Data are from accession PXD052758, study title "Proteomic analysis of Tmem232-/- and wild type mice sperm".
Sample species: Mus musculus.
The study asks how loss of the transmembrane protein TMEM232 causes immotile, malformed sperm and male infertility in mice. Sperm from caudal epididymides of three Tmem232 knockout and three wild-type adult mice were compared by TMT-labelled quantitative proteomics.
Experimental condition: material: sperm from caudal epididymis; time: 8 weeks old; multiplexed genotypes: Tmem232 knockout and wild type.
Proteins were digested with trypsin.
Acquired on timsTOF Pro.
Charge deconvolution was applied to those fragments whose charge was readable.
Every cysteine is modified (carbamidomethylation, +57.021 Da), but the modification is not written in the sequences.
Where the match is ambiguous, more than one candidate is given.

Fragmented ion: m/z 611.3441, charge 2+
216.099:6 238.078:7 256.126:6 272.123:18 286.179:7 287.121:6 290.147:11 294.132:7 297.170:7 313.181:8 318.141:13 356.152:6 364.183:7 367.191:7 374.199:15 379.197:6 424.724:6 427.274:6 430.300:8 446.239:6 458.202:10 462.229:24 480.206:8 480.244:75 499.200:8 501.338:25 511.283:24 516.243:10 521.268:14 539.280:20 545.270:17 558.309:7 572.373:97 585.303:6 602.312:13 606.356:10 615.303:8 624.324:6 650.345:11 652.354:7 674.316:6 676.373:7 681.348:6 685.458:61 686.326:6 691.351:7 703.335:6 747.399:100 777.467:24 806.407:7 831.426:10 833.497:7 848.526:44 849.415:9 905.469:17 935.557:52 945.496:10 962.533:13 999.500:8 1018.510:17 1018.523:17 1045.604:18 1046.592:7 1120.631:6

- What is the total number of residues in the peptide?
  12 residues.

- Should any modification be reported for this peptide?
  Negative.

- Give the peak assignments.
  430.300 y4
501.338 y5
572.373 y6
685.458 y7
848.526 y8
935.557 y9
1120.631 y11
849.415 b9
1045.604 y10-H2O
1046.592 y10-NH3
356.152 b4-H2O
703.335 b7-H2O
364.183 internal SYL

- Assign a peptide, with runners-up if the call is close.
  * TGQSYLAAGLLK, 99%

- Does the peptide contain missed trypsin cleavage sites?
  No.

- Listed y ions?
  y4, y5, y6, y7, y8, y9 and y11.

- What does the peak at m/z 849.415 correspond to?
  That peak, m/z 849.415, is b9: the first 9 residues (TGQSYLAAG), charge 1+.